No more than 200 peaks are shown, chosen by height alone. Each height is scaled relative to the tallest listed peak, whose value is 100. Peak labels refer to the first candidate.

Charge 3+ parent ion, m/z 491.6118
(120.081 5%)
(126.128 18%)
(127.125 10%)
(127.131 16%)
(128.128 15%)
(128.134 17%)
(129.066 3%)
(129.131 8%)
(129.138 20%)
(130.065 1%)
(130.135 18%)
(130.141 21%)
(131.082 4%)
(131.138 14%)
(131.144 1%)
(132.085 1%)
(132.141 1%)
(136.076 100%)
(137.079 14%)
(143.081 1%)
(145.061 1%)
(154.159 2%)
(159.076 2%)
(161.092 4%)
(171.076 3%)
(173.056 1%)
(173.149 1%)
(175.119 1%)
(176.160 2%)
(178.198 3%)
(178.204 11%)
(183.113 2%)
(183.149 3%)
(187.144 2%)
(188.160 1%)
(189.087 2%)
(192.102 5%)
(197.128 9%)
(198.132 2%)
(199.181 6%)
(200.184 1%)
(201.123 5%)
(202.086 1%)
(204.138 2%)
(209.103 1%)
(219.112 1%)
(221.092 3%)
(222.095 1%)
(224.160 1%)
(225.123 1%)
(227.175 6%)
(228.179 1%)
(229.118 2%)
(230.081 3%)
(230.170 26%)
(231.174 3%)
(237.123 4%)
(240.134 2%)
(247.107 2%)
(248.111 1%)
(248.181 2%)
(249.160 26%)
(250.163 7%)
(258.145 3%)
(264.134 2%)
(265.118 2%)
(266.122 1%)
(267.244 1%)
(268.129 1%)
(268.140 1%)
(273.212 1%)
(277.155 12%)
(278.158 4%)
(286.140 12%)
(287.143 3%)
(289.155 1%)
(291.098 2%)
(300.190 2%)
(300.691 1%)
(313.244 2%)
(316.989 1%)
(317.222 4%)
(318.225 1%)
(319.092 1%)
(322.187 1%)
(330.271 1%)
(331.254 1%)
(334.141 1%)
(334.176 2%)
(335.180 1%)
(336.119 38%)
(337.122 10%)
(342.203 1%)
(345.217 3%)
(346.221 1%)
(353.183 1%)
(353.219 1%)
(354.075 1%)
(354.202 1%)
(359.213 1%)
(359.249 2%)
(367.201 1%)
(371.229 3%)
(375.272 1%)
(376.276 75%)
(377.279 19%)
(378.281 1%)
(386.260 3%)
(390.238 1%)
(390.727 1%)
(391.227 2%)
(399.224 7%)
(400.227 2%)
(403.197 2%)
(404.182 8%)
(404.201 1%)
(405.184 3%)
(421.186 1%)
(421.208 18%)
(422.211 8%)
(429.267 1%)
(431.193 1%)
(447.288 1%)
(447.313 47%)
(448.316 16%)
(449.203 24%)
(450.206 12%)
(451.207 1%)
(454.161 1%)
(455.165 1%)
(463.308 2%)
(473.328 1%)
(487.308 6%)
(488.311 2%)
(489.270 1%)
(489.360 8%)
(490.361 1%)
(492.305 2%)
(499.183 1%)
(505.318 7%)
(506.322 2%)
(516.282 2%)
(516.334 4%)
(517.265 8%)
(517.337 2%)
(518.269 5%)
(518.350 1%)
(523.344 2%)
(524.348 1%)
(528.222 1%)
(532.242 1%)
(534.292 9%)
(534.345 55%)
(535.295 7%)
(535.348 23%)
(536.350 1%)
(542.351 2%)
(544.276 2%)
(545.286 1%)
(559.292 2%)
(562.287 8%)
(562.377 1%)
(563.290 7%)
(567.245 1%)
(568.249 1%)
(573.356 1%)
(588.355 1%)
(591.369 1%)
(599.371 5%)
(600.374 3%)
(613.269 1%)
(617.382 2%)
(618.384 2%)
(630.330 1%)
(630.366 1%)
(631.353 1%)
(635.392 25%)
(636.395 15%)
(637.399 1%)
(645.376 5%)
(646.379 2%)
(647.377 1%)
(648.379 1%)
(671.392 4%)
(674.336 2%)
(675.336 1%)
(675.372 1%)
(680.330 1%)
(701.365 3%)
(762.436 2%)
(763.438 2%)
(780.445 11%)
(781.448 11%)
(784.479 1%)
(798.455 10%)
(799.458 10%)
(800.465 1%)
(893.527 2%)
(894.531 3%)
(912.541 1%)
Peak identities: reporter ion = 126.13, reporter ion = 127.13, reporter ion = 127.13, reporter ion = 128.13, reporter ion = 128.13, reporter ion = 129.13, reporter ion = 129.14, reporter ion = 130.14, reporter ion = 130.14, internal SA-CO = 131.08, reporter ion = 131.14, reporter ion = 131.14, internal SA-CO M+1 = 132.09, reporter ion M+1 = 132.14, imm Y = 136.08, imm Y M+1 = 137.08, internal GD-CO = 145.06, internal SA = 159.08, internal TS-CO = 161.09, internal TS-H2O = 171.08, internal GD = 173.06, internal TS = 189.09, internal II-CO = 199.18, internal II-CO M+1 = 200.18, internal DI-CO = 201.12, internal YG = 221.09, internal YG M+1 = 222.10, y2^2+ = 224.16, internal II = 227.18, internal II M+1 = 228.18, internal DI = 229.12, whole tag = 230.17, whole tag M+1 = 231.17, internal YT-CO = 237.12, internal YT-H2O = 247.11, internal YT-H2O M+1 = 248.11, a2 = 249.16, a2 M+1 = 250.16, internal YT = 265.12, b2 = 277.16, b2 M+1 = 278.16, internal GDI = 286.14, internal GDI M+1 = 287.14, b3 = 334.18, b3 M+1 = 335.18, internal YGD = 336.12, internal YGD M+1 = 337.12, internal DII = 342.20, y1-NH3 = 359.25, y1 = 376.28, y1 M+1 = 377.28, y1 M+2 = 378.28, internal IIY = 390.24, y5-H2O^2+ = 390.73, internal GDII = 399.22, internal GDII M+1 = 400.23, a4 = 421.21, a4 M+1 = 422.21, b4-H2O = 431.19, y2 = 447.31, y2 M+1 = 448.32, b4 = 449.20, b4 M+1 = 450.21, b4 M+2 = 451.21, y3-H2O = 516.33, y3-H2O M+1 = 517.34, a5 = 534.29, y3 = 534.35, y3 M+1 = 535.35, y3 M+2 = 536.35, b5-H2O = 544.28, b5 = 562.29, y4-H2O = 617.38, y4 = 635.39, y4 M+1 = 636.40, y4 M+2 = 637.40, a6 = 647.38, b6 = 675.37, y5-H2O = 780.45, y5 = 798.46, y5 M+1 = 799.46, y5 M+2 = 800.47, y6-H2O = 893.53
Best hit: IYGDIIYTSAK[TMT6plex]
Probability correct: 0.99
Molecular formula: C66[13C]4H110N13[15N]O20
Mass error: +0.7 ppm
Share of listed intensity explained: 77%
Bonds covered: 9 of 10
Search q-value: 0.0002
Species: Mus musculus

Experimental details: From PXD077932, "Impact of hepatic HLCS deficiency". The sample comes from Mus musculus. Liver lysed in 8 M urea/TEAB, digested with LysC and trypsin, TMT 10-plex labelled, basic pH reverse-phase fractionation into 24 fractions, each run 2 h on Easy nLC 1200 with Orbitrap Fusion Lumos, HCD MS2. Proteins were proteolysed with trypsin. Precursors were fragmented using HCD; instrument: Orbitrap Fusion Lumos.